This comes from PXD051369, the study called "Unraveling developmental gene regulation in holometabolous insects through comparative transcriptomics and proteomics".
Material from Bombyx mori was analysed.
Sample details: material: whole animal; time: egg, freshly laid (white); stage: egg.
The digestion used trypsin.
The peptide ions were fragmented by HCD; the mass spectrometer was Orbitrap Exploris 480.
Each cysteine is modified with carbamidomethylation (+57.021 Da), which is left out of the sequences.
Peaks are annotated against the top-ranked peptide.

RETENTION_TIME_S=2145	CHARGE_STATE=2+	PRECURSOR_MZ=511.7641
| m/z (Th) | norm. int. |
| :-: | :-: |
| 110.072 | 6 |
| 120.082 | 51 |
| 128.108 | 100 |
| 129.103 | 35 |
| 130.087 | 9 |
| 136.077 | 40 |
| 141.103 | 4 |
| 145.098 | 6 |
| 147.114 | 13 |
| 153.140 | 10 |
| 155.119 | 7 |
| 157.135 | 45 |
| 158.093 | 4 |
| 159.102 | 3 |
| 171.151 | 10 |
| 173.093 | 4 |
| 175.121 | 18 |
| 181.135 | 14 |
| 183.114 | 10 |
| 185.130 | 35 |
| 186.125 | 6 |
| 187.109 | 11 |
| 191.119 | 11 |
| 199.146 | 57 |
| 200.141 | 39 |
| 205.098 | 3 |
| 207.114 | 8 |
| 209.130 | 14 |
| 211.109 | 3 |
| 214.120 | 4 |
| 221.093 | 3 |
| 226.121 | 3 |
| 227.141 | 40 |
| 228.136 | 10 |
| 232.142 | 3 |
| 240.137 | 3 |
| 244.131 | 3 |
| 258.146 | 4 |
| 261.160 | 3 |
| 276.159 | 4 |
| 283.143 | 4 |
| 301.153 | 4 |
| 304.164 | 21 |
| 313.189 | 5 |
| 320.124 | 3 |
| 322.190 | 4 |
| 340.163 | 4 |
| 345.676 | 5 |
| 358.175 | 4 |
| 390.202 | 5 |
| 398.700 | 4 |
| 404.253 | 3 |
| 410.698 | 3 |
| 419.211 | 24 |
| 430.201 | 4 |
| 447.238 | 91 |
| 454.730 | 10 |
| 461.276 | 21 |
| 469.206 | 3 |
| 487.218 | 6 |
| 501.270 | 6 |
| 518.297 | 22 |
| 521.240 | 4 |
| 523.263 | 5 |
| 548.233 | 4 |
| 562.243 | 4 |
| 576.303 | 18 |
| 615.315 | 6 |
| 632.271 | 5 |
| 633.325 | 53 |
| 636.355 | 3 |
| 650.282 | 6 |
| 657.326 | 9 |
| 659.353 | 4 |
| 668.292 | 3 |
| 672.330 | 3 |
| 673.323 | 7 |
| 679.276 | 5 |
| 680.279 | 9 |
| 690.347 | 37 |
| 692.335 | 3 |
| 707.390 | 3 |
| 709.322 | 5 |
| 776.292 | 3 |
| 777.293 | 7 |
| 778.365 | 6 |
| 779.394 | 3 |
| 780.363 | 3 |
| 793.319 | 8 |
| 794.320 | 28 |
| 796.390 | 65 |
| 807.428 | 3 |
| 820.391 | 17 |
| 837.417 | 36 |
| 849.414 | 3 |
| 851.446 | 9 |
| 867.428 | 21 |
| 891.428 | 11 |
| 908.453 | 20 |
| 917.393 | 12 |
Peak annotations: 128.11 (a1) | 129.10 (y1-18) | 130.09 (y1-17) | 136.08 (imm Y) | 147.11 (y1) | 199.15 (a2) | 209.13 (b2-18) | 227.14 (b2) | 258.15 (y2-18) | 276.16 (y2) | 301.15 (int. DGK) | 358.18 (int. GDGK) | 390.20 (b3) | 398.70 (y7^2) | 404.25 (y3) | 430.20 (b8-17^2) | 461.28 (y4) | 576.30 (y5) | 615.32 (y6-18) | 633.33 (y6) | 796.39 (y7) | 849.41 (y8-18) | 867.43 (y8)
Leading candidate: [Acetyl]-LAYGDGKEK, leaning
Precursor neutral mass: 1021.514 Da